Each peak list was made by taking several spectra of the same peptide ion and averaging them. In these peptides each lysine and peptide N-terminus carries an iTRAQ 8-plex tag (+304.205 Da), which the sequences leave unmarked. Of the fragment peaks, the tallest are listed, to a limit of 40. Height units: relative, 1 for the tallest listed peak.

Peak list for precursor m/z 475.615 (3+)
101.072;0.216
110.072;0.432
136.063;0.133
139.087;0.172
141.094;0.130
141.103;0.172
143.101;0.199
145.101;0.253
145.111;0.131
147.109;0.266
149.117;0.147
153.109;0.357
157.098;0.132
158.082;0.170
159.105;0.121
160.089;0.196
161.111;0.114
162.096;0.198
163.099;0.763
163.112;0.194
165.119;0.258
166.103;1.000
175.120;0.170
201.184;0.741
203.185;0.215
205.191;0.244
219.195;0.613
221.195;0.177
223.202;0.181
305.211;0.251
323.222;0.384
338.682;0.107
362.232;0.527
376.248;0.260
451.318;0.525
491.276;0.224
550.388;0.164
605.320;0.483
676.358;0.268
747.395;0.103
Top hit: ADNAAQVK (0.99)
Molecular formula: C47[13C]14H105N17[15N]2O19
Explained intensity: 22%
Backbone bonds with an ion: 7 of 7
Fragment annotation: {"imm Q": 101.072, "intact tag": 305.211, "b1+": 376.248, "y1+": 451.318, "b2+": 491.276, "y2+": 550.388, "b3+": 605.320, "b4+": 676.358, "b5+": 747.395}

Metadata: The sample under study is from Escherichia coli. Fragmentation | HCD.